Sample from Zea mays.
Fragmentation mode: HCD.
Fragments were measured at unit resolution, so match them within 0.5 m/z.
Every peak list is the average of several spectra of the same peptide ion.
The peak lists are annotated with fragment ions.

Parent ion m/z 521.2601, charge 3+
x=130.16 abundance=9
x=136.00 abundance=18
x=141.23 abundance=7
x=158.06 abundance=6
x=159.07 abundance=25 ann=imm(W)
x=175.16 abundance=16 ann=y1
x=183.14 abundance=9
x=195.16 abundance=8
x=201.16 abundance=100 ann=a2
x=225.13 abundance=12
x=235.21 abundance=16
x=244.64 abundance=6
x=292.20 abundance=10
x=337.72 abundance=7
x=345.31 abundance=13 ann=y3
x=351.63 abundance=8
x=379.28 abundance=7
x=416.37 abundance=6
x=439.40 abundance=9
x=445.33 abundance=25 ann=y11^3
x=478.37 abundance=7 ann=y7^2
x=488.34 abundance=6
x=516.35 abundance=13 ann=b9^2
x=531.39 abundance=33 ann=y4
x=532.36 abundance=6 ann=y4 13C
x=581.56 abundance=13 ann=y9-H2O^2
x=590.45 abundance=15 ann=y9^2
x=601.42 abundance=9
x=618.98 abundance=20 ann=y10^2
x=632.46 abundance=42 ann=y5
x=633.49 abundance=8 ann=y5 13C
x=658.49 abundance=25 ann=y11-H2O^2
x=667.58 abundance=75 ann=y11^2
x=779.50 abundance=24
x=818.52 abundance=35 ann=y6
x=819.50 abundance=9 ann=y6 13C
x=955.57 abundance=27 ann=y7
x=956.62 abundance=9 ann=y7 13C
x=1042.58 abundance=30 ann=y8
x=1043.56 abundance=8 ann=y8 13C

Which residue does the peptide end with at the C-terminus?
Arginine (R)

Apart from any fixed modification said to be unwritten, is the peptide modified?
Nope.

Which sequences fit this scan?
{"DLPGHSHWTWAVR": "99%"}

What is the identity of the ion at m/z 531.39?
mz=531.39; ion=y4; description=the last 4 residues (WAVR), charge 1+